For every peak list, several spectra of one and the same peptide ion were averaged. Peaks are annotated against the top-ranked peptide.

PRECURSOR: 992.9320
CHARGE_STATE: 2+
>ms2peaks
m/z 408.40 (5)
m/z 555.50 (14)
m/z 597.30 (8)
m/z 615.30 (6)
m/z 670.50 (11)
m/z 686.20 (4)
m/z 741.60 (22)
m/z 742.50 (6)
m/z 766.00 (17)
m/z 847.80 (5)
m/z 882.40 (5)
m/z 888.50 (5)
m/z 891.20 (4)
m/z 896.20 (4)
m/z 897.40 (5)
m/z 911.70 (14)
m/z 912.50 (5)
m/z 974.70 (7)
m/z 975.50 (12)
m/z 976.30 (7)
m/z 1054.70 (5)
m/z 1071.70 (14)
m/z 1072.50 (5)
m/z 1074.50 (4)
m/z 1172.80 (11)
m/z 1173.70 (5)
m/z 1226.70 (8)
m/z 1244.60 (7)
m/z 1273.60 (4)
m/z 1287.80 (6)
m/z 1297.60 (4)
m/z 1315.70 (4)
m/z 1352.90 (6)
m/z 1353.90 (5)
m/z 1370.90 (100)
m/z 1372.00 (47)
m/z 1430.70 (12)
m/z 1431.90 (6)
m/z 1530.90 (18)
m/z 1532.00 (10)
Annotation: 408.40: y3+, 555.50: y4+, 597.30: b5-H2O+, 615.30: b5+, 670.50: y5+, 686.20: y12++, 741.60: y6+, 742.50: y6+ M+1, 766.00: y13++, 847.80: y14++, 891.20: y15++, 911.70: y8+, 1054.70: y9-NH3+, 1071.70: y9+, 1072.50: y9+ M+1, 1074.50: b9+, 1172.80: y10+, 1173.70: y10+ M+1, 1226.70: b11-H2O+, 1244.60: b11+, 1273.60: y11+, 1287.80: a12+, 1297.60: b12-H2O+, 1315.70: b12+, 1352.90: y12-H2O+, 1370.90: y12+, 1372.00: y12+ M+1, 1430.70: b13+, 1530.90: y13+, 1532.00: y13+ M+1
Shortlist:
* FGSYC(+57.02)PTTC(+57.02)GIADFFNK, almost certain
Modified residues: carbamidomethylation on C5 and carbamidomethylation on C9; Molecular formula: C89H125N21O27S2; Backbone bonds with an ion: 12 of 16

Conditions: The biological source of the sample is Gallus gallus. The spectra were recorded with CID fragmentation. Expect fragment mass errors of up to 0.5 m/z.